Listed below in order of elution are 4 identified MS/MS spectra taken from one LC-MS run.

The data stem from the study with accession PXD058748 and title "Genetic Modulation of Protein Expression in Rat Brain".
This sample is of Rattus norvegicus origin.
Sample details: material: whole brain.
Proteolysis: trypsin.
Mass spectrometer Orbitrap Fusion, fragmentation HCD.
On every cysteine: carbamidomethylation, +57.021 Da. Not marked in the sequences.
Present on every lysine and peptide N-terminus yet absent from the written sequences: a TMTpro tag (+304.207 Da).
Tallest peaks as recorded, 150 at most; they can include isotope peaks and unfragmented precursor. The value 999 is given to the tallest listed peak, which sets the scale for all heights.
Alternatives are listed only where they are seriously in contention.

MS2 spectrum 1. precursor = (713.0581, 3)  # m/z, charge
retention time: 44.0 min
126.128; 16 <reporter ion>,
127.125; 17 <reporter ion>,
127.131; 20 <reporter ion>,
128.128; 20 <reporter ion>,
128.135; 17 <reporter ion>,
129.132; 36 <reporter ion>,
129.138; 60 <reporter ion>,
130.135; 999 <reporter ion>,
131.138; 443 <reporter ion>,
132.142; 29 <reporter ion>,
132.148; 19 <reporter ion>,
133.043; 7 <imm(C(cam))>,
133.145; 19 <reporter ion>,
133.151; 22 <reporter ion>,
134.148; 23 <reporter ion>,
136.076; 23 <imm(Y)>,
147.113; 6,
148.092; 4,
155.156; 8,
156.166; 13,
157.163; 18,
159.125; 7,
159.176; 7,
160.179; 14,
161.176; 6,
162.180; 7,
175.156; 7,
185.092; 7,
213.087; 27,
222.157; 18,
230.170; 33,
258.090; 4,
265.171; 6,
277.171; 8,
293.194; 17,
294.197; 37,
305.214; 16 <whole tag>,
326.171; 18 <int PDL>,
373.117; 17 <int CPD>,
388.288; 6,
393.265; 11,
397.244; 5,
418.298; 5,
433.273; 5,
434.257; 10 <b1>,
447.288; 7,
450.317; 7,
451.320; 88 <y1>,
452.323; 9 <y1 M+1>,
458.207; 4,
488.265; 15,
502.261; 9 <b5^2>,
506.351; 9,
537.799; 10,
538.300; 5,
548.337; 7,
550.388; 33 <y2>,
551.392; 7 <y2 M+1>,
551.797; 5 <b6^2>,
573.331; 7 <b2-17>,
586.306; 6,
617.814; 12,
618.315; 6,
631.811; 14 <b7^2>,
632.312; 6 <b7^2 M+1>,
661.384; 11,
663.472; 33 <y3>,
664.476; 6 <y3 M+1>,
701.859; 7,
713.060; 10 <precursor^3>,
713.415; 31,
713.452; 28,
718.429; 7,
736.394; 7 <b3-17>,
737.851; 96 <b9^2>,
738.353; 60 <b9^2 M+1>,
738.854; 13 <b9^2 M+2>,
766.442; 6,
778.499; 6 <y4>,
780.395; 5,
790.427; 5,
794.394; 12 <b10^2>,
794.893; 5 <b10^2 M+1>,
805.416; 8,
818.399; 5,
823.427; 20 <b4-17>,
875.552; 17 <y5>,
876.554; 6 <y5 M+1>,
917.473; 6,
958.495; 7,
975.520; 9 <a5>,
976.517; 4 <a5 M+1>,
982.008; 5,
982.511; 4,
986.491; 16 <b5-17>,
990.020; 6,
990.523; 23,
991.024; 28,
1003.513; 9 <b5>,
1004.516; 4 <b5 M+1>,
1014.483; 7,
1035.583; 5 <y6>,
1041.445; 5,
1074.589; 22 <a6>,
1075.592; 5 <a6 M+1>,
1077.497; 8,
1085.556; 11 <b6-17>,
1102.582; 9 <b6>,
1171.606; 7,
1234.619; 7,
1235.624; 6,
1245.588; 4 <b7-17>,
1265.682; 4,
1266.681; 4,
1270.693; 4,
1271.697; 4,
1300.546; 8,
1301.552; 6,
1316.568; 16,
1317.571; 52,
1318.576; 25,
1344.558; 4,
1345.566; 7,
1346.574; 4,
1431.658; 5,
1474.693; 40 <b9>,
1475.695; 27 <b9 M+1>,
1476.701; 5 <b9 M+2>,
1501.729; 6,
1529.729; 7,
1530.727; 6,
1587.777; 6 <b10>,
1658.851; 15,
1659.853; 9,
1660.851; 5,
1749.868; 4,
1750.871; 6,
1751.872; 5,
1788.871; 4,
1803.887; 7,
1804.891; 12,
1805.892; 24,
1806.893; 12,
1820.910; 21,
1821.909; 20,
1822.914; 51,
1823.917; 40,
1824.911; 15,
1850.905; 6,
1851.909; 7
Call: ERYSYVCPDLVK
Match probability: 99%
Next best: none close

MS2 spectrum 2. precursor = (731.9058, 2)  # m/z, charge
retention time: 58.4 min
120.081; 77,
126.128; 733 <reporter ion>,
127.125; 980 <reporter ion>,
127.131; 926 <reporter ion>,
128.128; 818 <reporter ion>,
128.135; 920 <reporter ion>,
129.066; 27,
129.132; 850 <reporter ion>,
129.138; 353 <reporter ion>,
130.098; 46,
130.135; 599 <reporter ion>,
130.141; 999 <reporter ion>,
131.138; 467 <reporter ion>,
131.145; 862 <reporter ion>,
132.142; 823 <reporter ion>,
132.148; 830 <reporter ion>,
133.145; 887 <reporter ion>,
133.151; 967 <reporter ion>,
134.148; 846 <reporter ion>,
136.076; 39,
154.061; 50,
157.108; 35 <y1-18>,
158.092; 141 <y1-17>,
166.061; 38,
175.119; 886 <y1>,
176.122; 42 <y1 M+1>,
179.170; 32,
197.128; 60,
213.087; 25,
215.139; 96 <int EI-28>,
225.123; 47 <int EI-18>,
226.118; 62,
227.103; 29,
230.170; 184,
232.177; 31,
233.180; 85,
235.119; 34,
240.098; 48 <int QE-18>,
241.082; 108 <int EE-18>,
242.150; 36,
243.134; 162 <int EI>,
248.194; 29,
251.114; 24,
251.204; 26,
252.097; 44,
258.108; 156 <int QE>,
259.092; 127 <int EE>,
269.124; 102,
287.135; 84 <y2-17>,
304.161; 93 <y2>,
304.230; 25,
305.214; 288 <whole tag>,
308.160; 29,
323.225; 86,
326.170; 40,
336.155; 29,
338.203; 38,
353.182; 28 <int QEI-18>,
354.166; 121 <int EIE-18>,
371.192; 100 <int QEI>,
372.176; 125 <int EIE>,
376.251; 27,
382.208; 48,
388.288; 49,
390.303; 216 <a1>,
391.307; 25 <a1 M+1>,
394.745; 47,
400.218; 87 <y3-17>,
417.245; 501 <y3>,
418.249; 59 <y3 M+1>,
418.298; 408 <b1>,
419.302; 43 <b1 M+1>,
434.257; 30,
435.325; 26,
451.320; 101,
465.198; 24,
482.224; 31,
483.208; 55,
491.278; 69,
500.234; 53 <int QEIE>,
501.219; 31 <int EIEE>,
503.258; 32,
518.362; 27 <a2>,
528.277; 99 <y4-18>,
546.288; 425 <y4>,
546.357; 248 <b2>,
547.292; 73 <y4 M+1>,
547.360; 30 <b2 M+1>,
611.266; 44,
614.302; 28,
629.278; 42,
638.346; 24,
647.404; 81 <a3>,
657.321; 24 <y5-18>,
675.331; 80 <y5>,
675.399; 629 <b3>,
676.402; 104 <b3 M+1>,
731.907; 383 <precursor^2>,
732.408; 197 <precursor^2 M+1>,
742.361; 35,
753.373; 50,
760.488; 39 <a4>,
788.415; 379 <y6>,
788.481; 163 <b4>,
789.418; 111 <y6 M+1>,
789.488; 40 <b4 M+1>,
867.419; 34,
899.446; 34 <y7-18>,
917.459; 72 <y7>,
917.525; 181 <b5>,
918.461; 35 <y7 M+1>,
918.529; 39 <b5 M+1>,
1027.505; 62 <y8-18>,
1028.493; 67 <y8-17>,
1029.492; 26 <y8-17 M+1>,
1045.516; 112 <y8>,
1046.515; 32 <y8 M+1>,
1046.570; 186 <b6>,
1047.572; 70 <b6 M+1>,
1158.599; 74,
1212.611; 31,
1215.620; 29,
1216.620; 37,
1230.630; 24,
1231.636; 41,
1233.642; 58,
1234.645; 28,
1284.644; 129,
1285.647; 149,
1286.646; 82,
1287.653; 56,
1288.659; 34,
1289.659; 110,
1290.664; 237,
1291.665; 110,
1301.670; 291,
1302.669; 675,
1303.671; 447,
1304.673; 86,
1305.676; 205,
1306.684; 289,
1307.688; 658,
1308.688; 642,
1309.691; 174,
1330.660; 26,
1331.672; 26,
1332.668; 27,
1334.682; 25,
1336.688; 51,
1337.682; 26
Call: LQEIEELER
Match probability: 99%
Next best: none close

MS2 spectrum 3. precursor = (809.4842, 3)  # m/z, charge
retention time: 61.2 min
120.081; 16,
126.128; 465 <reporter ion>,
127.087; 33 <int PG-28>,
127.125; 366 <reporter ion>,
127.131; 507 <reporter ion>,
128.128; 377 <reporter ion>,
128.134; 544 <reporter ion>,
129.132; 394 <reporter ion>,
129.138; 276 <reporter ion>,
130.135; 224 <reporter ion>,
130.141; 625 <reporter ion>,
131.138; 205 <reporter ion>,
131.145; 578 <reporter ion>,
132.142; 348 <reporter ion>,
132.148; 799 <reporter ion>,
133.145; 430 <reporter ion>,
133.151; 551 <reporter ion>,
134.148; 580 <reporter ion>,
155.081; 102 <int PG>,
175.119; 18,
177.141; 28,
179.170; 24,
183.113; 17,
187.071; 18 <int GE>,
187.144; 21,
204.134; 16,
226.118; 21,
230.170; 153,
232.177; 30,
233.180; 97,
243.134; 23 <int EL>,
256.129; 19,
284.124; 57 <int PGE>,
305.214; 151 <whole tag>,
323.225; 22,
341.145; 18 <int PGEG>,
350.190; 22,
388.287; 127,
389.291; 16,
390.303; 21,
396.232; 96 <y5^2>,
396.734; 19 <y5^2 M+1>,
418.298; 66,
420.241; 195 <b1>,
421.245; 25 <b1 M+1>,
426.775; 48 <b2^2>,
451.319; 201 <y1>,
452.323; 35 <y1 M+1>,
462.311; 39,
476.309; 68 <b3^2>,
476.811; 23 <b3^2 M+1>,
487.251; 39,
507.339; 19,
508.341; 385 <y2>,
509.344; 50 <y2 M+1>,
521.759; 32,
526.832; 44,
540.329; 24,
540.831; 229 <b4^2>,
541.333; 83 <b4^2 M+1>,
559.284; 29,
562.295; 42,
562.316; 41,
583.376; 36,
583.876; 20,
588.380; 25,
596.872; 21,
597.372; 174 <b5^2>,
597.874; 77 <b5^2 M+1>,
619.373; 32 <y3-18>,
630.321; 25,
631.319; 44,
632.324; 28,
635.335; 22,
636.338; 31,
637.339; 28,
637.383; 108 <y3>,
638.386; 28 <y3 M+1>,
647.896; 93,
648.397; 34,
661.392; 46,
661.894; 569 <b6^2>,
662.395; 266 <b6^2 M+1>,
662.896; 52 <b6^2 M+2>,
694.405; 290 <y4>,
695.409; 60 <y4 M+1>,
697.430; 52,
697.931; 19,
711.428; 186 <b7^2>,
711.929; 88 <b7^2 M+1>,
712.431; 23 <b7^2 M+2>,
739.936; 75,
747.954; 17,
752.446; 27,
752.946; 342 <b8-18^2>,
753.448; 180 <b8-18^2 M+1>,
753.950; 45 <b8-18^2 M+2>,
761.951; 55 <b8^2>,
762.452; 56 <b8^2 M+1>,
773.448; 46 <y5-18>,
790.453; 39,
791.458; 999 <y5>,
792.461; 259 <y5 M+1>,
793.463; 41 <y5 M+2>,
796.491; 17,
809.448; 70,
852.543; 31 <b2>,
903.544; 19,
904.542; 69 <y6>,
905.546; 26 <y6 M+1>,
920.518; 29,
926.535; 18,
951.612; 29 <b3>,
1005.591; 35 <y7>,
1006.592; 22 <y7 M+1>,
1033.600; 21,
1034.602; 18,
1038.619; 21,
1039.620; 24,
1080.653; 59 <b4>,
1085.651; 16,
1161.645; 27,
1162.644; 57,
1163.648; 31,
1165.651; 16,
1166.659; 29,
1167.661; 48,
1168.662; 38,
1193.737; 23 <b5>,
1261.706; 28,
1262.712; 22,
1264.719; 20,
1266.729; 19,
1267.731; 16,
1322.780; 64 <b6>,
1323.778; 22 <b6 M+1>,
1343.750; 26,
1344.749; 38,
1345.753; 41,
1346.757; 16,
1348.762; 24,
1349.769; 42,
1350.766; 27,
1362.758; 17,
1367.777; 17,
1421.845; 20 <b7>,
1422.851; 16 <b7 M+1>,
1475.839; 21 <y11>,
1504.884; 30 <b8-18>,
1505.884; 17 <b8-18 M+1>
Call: DKVELEVTLPGEGK
Match probability: 99%
Next best: none close

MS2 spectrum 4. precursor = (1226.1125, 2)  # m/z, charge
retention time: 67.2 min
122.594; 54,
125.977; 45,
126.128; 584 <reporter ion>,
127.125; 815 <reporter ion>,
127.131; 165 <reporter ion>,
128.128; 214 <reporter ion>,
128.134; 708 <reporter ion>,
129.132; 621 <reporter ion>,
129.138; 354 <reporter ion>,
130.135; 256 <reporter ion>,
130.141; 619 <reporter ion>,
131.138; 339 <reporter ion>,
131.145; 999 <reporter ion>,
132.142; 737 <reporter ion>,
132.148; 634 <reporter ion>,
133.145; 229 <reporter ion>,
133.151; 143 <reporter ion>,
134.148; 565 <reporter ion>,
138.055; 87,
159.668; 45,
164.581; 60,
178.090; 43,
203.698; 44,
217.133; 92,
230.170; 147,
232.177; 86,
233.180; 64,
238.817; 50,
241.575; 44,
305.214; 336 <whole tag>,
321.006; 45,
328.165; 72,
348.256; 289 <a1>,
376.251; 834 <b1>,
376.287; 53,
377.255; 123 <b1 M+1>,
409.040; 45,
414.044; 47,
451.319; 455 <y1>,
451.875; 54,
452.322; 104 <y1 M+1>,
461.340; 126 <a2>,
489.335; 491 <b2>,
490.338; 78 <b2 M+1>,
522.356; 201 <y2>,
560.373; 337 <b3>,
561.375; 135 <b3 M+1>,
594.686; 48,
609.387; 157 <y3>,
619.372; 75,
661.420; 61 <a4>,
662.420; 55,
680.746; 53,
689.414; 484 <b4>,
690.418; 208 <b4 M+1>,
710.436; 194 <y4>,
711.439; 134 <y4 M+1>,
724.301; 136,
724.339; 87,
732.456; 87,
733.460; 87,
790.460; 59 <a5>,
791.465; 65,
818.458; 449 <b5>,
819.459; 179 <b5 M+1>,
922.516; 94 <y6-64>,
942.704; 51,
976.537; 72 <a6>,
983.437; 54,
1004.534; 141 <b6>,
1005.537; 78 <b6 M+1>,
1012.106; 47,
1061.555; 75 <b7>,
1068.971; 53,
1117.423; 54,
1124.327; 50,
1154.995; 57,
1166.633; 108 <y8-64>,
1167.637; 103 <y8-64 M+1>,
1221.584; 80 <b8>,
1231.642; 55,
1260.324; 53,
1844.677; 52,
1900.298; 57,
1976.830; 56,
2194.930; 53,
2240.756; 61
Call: ALAEEWGCPFM(+15.99)ETSAK
Match probability: 99%
Next best: none close